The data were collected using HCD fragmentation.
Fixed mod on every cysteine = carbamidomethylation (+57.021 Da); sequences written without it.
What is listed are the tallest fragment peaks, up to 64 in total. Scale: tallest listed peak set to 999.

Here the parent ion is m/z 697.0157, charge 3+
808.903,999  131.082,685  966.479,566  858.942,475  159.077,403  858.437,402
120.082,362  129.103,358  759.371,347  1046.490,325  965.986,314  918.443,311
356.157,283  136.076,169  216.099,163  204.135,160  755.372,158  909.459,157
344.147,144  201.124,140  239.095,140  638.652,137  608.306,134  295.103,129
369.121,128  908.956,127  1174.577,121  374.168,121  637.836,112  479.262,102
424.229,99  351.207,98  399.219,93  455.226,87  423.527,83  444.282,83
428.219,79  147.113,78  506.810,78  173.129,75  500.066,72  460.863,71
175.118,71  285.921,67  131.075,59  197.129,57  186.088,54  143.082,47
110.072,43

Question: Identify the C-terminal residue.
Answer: K, lysine.

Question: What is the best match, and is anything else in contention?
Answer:
- SANTVVEDVKQYFEQFGK	high, 99%

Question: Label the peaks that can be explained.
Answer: 120.082 [imm(F)]; 129.103 [y1-H2O]; 131.082 [a2]; 136.076 [imm(Y)]; 147.113 [y1]; 159.077 [b2]; 173.129 [int. TV-CO]; 186.088 [int. AN]; 201.124 [int. TV]; 204.135 [y2]; 216.099 [int. NT]; 344.147 [int. VED]; 351.207 [y3]; 356.157 [b4-H2O]; 374.168 [b4]; 455.226 [b5-H2O]; 479.262 [y4]; 608.306 [y5]; 755.372 [y6]; 759.371 [y12 2+]; 808.903 [y13 2+]; 858.437 [y14 2+]; 858.942 [y14 2+ M+1]; 908.956 [y15 2+]; 909.459 [y15 2+ M+1]; 918.443 [y7]; 965.986 [y16 2+]; 966.479 [y16 2+ M+1]; 1046.490 [y8]; 1174.577 [y9]

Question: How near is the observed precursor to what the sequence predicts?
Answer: The theoretical value, m/z 697.0127, yields a relative error of +4.2 ppm.

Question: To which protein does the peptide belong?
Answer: RNA-binding protein Musashi homolog 2 (MSI2, Q96DH6), residues 118 to 135.

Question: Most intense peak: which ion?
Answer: mz=808.903; ion=y13 2+; description=the last 13 residues (VEDVKQYFEQFGK), charge 2+

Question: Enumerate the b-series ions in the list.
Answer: b2 and b4.